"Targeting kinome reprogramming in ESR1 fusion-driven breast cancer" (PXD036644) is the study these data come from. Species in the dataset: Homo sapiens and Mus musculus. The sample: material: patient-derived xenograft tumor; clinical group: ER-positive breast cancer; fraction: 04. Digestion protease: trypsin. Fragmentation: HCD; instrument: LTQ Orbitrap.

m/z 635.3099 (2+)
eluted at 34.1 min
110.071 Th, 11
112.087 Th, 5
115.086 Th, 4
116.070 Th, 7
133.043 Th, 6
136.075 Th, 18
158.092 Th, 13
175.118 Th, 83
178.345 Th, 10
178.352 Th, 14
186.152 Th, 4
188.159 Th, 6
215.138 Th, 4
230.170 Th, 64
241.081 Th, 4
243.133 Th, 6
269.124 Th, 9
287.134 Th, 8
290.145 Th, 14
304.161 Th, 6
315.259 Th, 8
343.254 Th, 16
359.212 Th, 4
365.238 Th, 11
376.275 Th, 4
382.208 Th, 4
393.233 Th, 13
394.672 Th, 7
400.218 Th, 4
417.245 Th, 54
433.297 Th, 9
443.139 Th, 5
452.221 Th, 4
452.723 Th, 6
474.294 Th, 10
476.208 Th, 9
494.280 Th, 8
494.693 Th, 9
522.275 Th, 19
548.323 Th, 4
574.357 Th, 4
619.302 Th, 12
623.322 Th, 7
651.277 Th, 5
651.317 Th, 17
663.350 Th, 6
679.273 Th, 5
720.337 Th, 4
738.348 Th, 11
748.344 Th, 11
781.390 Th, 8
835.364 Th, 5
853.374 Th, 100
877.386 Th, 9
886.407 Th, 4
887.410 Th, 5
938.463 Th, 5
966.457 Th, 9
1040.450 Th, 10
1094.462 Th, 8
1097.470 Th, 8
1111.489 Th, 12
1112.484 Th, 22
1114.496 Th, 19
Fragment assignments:
112.087,imm R-NH3
136.075,imm Y
158.092,y1-NH3
175.118,y1
215.138,int. LE-CO
230.170,cleaved tag
243.133,int. LE
287.134,y2-NH3
304.161,y2
365.238,a1
393.233,b1
400.218,y3-NH3
417.245,y3
494.280,a2
522.275,b2
619.302,y5
623.322,a3
651.317,b3
720.337,b4-H2O
738.348,b4
748.344,y6
835.364,b5-H2O
853.374,b5
877.386,y7
938.463,a6
966.457,b6
Likeliest peptide: (+229.16)-YEESDLER [confident]
Modifications: a TMT 6/10/11-plex tag on the N-terminus
Elemental formula: C51[13C]4H85N12[15N]O21
Calculated mass: 1268.6088 Da
Error: -2.8 ppm
Matched intensity: 62%
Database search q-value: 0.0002
From protein: Sorting nexin-24 (SNX24, Q9Y343)
Species: Homo sapiens
Precursor neutral mass: 1268.605 Da
Order taken from the database: none